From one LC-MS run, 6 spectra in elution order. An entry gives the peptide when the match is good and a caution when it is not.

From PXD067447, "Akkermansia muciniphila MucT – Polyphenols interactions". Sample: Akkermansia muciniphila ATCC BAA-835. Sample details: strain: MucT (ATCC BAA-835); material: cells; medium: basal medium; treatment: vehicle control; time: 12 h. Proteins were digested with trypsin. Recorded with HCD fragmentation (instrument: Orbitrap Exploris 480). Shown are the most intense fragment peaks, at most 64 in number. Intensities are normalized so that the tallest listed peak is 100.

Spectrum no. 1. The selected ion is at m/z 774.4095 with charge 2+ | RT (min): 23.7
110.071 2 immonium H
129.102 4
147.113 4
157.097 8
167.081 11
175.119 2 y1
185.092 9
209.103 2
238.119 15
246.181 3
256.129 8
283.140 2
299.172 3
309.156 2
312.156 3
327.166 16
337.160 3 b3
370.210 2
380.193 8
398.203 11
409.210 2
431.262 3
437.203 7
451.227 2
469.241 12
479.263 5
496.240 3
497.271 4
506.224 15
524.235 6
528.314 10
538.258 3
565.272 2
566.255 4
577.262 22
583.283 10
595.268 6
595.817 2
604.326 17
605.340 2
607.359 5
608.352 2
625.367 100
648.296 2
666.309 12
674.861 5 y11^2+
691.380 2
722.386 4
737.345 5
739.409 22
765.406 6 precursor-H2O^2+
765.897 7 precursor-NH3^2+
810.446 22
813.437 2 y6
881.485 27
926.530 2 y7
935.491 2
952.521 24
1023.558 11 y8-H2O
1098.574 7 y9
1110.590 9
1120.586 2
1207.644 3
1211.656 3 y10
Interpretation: QAHIGDIITC(pam)HIR (prob. 0.35)

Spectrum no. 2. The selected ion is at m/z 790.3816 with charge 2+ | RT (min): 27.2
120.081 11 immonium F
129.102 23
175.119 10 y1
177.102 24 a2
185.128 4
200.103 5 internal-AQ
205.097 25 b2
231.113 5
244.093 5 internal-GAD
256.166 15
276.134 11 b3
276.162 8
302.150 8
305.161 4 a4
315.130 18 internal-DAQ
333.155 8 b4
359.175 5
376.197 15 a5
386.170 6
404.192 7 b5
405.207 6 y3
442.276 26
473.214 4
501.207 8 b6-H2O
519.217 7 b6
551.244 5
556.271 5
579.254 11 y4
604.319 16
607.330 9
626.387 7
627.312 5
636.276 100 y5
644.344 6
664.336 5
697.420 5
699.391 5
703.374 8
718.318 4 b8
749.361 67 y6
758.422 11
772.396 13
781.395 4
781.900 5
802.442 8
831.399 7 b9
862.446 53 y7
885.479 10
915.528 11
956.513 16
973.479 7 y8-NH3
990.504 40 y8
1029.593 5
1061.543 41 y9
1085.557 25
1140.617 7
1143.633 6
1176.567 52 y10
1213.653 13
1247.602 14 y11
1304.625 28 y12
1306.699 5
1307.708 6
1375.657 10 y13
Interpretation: GFAGADAQLIGC(pam)ETR (prob. 0.90)

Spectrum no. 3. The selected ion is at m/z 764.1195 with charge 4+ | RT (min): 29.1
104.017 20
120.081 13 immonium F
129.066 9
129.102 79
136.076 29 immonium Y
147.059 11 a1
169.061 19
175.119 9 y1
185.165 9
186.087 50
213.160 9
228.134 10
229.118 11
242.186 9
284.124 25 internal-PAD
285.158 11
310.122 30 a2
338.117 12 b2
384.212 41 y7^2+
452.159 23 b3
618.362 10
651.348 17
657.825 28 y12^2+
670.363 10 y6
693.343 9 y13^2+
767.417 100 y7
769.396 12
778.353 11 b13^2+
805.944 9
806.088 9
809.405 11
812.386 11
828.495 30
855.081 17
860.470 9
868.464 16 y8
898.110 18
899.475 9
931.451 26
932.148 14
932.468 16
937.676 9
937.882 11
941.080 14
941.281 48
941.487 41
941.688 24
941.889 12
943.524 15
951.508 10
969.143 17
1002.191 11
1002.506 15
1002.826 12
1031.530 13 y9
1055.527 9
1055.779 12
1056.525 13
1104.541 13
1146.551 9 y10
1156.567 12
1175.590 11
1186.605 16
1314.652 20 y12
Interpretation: C(pam)YNLASNSDRVNFIAPADYTPGSHLTR (prob. 0.40)

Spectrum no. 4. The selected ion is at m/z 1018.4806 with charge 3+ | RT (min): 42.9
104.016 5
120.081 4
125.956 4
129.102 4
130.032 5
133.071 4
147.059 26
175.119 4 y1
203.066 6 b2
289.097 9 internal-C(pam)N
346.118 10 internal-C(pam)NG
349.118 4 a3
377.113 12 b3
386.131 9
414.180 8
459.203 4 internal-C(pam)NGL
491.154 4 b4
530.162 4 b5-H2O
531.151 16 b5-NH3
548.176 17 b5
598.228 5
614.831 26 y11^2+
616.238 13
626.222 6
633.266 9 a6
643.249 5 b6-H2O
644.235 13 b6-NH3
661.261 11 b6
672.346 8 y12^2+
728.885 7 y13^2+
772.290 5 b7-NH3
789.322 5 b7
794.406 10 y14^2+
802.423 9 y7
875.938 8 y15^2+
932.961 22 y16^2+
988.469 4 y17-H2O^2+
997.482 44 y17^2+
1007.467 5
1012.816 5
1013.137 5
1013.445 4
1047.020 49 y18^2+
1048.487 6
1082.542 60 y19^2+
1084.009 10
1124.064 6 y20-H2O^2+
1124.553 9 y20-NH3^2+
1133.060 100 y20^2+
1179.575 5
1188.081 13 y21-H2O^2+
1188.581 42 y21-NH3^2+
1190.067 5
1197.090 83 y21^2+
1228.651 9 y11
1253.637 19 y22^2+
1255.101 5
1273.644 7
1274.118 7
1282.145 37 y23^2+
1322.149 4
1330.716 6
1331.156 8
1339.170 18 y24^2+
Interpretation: SDC(pam)NGLQTAVENYMLDNGRVPVAWSSR (prob. 0.90)

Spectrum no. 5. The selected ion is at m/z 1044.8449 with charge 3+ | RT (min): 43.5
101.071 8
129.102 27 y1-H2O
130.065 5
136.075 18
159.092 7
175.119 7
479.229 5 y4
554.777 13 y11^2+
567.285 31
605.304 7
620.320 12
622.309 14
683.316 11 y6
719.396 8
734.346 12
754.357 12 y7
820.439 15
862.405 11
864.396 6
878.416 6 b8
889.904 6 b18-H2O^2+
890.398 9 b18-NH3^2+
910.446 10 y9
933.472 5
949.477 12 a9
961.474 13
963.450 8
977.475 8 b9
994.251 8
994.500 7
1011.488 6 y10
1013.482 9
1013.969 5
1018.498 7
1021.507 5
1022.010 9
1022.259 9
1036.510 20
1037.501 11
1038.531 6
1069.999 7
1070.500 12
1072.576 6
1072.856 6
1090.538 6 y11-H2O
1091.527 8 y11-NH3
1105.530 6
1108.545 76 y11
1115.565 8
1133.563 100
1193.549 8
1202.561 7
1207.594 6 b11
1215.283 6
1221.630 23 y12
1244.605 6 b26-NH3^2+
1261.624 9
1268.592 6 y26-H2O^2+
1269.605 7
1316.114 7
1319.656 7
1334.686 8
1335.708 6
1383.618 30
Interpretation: IMKFGDADVMVCGGAEATILPTGVAGFSNMK isolated at M+2 (prob. 0.90)

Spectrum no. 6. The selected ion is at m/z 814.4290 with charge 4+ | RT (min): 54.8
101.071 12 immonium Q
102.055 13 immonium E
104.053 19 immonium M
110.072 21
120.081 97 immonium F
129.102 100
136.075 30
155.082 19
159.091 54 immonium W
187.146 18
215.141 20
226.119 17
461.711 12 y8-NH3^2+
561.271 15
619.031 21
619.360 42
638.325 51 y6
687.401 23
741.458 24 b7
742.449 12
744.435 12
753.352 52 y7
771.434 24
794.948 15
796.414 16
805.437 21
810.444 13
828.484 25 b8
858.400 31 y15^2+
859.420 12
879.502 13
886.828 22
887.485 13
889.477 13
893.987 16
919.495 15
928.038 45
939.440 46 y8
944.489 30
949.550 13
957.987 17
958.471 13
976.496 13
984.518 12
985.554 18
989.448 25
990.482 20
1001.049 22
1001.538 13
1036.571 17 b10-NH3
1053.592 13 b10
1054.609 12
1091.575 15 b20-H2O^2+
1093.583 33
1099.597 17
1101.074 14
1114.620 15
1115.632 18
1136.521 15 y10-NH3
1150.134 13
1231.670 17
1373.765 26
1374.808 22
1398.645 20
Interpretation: TKGEVLISPQWVVVDKMMGTIWDGTFTGR isolated at M+3 (prob. 0.90)